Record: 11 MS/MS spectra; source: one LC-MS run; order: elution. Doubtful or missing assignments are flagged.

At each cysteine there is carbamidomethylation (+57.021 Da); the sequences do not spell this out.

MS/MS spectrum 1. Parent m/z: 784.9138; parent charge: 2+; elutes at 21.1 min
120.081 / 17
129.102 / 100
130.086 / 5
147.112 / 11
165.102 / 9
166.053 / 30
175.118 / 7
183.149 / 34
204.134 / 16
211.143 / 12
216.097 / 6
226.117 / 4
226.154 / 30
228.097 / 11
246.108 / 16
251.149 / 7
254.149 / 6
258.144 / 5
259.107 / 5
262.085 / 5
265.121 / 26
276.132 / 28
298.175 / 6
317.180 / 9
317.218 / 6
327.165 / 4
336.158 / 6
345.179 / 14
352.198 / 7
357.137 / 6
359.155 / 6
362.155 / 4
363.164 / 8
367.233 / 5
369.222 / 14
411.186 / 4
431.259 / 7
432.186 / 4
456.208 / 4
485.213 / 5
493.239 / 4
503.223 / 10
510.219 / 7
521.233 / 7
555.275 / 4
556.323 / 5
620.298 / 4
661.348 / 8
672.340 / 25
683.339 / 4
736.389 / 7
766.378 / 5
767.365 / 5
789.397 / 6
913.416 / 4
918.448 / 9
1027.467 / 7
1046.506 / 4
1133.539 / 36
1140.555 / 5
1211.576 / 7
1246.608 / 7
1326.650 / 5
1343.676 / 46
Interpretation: PKPISQEQTENLGK
Estimated confidence: almost certain
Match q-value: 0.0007
Ion assignments: y_1-H2O 129.102; y_12 1343.676; y_10 1133.539; b_2 226.154; y_12^2 672.340; y_2 204.134; y_1 147.112; y_8 918.448; y_6 661.348; y_4 431.259; y_13^2 736.389; EQT internal 359.155; y_3 317.218; PIS internal 298.175; y_12-NH3 1326.650; y_1-NH3 130.086; PISQE internal 555.275; y_9 1046.506

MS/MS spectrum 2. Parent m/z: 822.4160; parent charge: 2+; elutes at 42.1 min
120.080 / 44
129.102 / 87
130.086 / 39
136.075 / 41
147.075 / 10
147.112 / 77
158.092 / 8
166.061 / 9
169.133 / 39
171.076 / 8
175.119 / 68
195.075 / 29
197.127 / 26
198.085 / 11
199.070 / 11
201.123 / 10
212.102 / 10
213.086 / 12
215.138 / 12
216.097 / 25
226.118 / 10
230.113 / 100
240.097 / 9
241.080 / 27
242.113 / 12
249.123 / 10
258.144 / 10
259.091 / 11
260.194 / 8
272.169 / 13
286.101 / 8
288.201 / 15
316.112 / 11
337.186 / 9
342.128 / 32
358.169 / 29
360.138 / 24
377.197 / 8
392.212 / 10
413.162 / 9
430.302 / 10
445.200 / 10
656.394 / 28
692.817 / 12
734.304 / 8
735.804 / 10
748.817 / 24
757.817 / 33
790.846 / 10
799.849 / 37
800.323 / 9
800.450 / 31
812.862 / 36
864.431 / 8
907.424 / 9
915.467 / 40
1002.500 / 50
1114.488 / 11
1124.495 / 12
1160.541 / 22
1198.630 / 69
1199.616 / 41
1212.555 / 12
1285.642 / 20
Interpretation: TQQSPVSN[+0.9840]GSPELGIK selected as M+1
Estimated confidence: highly likely
Ion assignments: b_2 230.113; y_1-H2O 129.102; y_1 147.112; y_12 1198.630; y_10 1002.500; y_9 915.467; y_1-NH3 130.086; y_8 800.450; b_3 358.169; y_6 656.394; y_13 1285.642; b_2-NH3 213.086; GSP internal 242.113; b_4 445.200; y_4 430.302; b_2-H2O 212.102; y_8-NH3^2 392.212; y_2 260.194

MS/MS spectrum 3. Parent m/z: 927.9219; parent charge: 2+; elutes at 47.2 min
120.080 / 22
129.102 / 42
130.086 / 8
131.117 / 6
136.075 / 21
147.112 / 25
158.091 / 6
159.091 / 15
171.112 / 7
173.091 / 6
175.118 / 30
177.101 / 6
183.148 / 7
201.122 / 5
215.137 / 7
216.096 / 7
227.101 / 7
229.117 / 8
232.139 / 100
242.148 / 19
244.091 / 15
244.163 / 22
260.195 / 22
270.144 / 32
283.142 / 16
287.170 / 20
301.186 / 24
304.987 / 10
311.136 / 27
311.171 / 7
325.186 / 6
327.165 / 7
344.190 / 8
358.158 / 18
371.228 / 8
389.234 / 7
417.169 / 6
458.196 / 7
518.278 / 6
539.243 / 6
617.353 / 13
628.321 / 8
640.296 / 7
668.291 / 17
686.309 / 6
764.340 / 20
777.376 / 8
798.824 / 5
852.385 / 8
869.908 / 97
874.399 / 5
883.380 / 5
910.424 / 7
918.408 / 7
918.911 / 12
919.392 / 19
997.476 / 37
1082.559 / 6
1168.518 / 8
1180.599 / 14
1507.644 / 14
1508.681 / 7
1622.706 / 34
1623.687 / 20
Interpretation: DGERVEAYQWSVSDGR selected as M+1
Estimated confidence: more likely than not
Ion assignments: y_2 232.139; y_15^2 869.908; b_14 1622.706; y_1 175.118; imm. Y 136.075; b_6-H2O 668.291; imm. W 159.091; precursor-NH3^2 918.911; y_10 1168.518; b_4 458.196; precursor-H2O^2 918.408; y_11-H2O^2 640.296; b_6 686.309; y_1-NH3 158.091; y_4-NH3 417.169

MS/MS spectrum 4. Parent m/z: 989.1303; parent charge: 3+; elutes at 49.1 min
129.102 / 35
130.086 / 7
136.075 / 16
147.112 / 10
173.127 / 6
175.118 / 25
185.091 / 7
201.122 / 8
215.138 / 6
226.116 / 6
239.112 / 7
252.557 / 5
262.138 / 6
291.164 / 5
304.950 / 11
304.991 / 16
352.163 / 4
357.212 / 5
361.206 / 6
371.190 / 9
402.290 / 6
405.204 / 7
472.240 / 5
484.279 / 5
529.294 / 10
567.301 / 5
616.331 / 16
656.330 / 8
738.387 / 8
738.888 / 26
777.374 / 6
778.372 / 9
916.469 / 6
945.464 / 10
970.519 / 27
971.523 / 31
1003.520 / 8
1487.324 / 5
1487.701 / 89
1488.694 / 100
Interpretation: AVQQQTPSLDTDSSLTSDSSGSGVSPAVDK selected as M+1
Estimated confidence: highly likely
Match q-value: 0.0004
Ion assignments: y_1-H2O 129.102; y_6 616.331; y_1 147.112; y_5 529.294; b_6 656.330; y_1-NH3 130.086; y_2 262.138; y_10 916.469; y_3 361.206

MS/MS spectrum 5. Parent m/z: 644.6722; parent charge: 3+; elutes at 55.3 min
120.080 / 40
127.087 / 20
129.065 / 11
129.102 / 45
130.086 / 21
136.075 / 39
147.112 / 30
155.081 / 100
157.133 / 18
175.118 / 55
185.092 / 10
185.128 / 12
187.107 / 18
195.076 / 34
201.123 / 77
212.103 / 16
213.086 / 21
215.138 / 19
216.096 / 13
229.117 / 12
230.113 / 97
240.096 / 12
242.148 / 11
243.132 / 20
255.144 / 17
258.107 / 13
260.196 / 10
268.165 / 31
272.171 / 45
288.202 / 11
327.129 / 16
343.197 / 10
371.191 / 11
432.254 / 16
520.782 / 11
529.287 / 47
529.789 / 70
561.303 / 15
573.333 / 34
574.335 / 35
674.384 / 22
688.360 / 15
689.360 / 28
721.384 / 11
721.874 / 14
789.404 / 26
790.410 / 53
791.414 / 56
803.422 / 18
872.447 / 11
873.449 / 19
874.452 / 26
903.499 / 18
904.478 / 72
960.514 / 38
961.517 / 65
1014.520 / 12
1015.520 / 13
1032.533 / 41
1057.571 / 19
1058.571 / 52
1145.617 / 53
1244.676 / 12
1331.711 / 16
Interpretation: TQLEQSVLQTELEKER selected as M+1
Estimated confidence: almost certain
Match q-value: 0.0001
Ion assignments: b_2 230.113; y_7 904.478; y_1 175.118; y_9 1145.617; y_8 1032.533; y_5 674.384; b_2-NH3 213.086; y_6 803.422; y_3 432.254; b_2-H2O 212.103; y_11 1331.711; y_4 561.303; y_12-NH3^2 721.874; y_8-NH3 1015.520; y_8-H2O 1014.520; y_10 1244.676; y_12-H2O^2 721.384; QLE internal 371.191; b_3 343.197

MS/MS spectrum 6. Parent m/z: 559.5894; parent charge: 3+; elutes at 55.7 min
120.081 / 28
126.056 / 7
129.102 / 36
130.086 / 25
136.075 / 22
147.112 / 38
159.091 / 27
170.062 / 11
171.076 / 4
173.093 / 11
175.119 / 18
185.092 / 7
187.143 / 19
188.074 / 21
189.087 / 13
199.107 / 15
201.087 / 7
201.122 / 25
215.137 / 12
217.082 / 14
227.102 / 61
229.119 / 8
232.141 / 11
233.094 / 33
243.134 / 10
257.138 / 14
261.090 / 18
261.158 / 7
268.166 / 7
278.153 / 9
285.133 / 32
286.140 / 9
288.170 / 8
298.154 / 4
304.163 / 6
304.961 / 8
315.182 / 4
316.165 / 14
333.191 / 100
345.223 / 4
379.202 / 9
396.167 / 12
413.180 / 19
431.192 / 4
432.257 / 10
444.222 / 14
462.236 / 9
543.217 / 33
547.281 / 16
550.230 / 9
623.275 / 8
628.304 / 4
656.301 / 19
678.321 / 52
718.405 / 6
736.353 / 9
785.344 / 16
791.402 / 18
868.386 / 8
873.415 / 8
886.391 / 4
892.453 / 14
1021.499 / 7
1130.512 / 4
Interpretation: MEATLEQHLEDTMK selected as M+1
Estimated confidence: almost certain
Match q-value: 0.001
Ion assignments: y_1 147.112; y_1-H2O 129.102; a_2 233.094; y_1-NH3 130.086; b_2 261.090; b_7-H2O 785.344; y_2 278.153; y_3 379.202; y_6 736.353; y_5 623.275; y_7 873.415; y_9 1130.512

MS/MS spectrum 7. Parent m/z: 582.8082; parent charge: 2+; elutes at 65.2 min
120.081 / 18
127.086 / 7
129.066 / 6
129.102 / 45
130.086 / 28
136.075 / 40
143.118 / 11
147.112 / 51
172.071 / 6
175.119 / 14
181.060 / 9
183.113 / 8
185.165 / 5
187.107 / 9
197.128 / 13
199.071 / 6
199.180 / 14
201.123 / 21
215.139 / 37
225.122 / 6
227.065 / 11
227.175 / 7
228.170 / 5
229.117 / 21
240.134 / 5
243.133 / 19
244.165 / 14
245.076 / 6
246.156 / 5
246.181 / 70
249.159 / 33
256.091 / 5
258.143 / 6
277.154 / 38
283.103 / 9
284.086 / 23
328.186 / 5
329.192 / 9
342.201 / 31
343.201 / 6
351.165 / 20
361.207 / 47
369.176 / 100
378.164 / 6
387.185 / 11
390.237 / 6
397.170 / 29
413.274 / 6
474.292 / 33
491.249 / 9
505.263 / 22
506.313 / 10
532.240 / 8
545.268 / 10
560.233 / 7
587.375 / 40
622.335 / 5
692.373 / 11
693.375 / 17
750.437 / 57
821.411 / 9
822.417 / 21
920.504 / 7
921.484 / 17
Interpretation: EN[+0.9840]GIYLIDVK
Estimated confidence: almost certain
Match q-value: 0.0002
Ion assignments: y_2 246.181; y_6 750.437; y_1 147.112; y_3 361.207; y_1-H2O 129.102; imm. Y 136.075; y_5 587.375; y_4 474.292; LID internal 342.201; b_4-H2O 397.170; y_1-NH3 130.086; b_3-H2O 284.086; YLID internal 505.263; b_2-H2O 227.065; b_5-H2O 560.233; y_3-H2O 343.201; IYL internal 390.237; b_2 245.076; IDV internal 328.186; y_2-H2O 228.170

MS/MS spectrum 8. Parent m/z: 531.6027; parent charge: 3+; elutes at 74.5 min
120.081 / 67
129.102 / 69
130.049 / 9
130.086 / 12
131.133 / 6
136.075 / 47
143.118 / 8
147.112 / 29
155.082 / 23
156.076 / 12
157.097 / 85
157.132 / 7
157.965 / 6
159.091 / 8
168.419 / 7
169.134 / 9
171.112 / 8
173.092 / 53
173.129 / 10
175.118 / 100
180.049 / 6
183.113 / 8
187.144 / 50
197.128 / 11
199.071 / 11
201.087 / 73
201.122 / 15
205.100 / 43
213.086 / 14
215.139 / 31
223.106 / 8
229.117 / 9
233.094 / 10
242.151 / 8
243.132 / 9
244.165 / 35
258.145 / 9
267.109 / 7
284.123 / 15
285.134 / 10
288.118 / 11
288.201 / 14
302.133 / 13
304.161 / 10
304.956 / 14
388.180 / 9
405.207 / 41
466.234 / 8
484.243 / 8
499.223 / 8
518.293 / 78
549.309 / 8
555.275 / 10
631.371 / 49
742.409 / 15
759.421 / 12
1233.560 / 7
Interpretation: AETLSAEMQILTER selected as M+1
Estimated confidence: almost certain
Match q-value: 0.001
Ion assignments: y_1 175.118; y_4 518.293; b_2 201.087; a_2 173.092; y_5 631.371; y_3 405.207; y_6-NH3 742.409; b_3-H2O 284.123; b_3 302.133; y_6 759.421; SAE internal 288.118; b_6-H2O 555.275; y_2 304.161; y_3-NH3 388.180; b_5-H2O 484.243

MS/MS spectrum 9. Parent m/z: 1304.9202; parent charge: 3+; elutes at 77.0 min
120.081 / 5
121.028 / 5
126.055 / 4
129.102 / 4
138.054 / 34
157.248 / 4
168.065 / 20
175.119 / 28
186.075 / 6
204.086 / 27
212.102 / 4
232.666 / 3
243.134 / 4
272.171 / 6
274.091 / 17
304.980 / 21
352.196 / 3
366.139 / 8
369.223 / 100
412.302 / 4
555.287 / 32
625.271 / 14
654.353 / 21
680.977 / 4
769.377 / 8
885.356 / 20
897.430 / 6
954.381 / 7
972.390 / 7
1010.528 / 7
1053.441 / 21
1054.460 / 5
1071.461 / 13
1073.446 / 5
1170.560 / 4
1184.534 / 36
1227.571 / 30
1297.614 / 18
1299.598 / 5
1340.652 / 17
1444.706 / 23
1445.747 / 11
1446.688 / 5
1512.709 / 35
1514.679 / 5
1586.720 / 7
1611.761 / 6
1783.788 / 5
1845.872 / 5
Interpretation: LNEHMMESVLISDSPNNSEGDVGDLGCLQDVGEPPR selected as M+2
Estimated confidence: highly likely
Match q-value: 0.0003
Ion assignments: y_3 369.223; b_10 1184.534; y_14 1512.709; y_5 555.287; y_11 1227.571; y_1 175.119; y_6 654.353; b_9-H2O 1053.441; b_7 885.356; b_11 1297.614; y_12 1340.652; b_5 625.271; b_9 1071.461; y_7 769.377; y_9 1010.528; b_8-H2O 954.381; b_8 972.390; b_14 1586.720; y_15 1611.761; y_8 897.430; y_2 272.171; PN internal 212.102; y_10 1170.560; y_3-NH3 352.196

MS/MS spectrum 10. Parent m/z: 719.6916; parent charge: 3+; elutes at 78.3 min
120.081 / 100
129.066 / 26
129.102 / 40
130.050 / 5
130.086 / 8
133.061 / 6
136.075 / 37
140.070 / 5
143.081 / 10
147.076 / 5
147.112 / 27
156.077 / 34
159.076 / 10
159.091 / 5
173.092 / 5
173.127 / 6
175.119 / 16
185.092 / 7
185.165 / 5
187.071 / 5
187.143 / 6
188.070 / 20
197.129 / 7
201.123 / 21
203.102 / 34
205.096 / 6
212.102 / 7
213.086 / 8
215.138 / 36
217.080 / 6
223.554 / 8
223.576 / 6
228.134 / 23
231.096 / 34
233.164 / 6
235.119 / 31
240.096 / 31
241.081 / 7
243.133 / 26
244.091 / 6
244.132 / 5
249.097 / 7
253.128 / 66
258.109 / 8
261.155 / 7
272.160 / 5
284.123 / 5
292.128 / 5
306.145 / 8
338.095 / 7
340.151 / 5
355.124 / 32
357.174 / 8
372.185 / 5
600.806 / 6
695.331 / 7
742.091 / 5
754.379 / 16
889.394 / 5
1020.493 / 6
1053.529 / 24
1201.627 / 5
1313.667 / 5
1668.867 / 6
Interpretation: EQDLNLELFGEIHDLQNK selected as M+2
Estimated confidence: highly likely
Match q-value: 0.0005
Ion assignments: imm. F 120.081; y_1-H2O 129.102; b_3-H2O 355.124; b_2-H2O 240.096; y_1 147.112; y_9 1053.529; y_6 754.379; QDL internal 357.174; y_1-NH3 130.086; b_2 258.109; y_2 261.155; b_2-NH3 241.081; b_6-H2O 695.331; y_10^2 600.806; y_3-NH3 372.185; y_11 1313.667; y_2-NH3 244.132

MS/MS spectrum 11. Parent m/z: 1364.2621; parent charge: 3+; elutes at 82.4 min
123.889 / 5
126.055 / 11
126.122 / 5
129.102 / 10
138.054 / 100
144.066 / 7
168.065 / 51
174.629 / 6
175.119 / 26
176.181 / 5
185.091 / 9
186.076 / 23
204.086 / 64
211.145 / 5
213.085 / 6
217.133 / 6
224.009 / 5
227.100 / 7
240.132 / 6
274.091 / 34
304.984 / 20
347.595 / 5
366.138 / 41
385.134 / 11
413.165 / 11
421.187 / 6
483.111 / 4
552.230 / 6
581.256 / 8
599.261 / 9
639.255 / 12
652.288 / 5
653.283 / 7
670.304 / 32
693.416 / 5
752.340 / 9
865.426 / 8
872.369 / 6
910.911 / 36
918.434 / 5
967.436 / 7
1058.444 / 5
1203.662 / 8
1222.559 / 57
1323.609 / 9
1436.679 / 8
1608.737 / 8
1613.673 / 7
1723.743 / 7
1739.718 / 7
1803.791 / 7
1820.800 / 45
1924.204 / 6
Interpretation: KEPDAEPAEGEEEEAQAATTDAPN[+0.9840]GDLTPEMILSMMDR selected as M+1
Estimated confidence: highly likely
Ion assignments: y_10 1222.559; y_16 1820.800; y_16^2 910.911; b_6 670.304; y_1 175.119; y_5 639.255; PN[+0.9840]GD internal 385.134; EPDA internal 413.165; y_11 1323.609; y_6 752.340; PN[+0.9840]GDLT internal 599.261; y_12 1436.679; PDAEPA internal 581.256; y_14 1608.737; y_7 865.426; b_4-NH3^2 227.100; b_6-NH3 653.283; b_16 1739.718; y_16-NH3 1803.791; b_9 967.436; y_15 1723.743; y_4 552.230; y_3 421.187; b_2-H2O 240.132; b_6-H2O 652.288

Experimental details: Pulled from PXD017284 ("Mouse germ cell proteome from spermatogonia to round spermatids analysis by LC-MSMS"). Taxonomy: Mus musculus. Recorded for this sample: material: male germ cells; fraction: fraction 1. The digesting enzyme was trypsin. Data were collected with HCD fragmentation on Q Exactive HF.